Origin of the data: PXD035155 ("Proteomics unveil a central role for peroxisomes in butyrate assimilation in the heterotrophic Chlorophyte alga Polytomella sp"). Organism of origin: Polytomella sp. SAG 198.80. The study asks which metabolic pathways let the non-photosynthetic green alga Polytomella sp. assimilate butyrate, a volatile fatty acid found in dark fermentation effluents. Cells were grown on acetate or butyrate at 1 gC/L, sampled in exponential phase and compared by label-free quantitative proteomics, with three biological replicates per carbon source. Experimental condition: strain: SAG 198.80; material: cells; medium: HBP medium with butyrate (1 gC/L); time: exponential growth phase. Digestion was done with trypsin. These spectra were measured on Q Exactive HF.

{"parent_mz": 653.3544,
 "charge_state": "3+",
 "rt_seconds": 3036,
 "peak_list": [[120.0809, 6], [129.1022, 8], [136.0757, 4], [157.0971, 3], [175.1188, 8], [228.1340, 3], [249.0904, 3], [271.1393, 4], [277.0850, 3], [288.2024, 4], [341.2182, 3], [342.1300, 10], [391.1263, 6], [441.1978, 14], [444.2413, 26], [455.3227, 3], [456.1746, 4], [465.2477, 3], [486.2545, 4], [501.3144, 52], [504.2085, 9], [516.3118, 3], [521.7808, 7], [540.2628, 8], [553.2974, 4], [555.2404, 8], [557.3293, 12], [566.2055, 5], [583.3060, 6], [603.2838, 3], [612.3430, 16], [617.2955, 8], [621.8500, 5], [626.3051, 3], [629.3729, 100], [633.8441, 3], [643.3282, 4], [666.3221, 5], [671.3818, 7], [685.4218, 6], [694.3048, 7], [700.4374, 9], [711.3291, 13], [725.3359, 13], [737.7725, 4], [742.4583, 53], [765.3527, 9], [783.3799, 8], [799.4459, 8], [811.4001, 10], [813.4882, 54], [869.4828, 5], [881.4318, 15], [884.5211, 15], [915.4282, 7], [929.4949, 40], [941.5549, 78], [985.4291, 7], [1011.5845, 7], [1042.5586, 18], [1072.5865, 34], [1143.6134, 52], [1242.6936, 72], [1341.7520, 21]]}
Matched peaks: y1-H2O (129.1022) | a2 (249.0904) | b2 (277.0850) | internal NLI (341.2182) | b3 (391.1263) | y4 (444.2413) | y8^2 (465.2477) | internal IDEK (486.2545) | b4 (504.2085) | b5-CH4SO (553.2974) | y5 (557.3293) | b5 (617.2955) | y11^2 (621.8500) | y12^2 (671.3818) | y6 (685.4218) | y8 (929.4949) | y9 (1042.5586) | y11 (1242.6936) | y12 (1341.7520)
Suggested sequence: M[+15.9949]ENLIVSLIDEKLPAEK (confident, 99%)
Formula: C86H148N20O29S | Monoisotopic mass: 1957.0442 Da | Mass error: -1.4 ppm | Share of listed intensity explained: 27% | Bond coverage: 10 of 16 | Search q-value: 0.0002 | Order taken from the database: M1-E2, S7-L8, D10-E11, P14-K17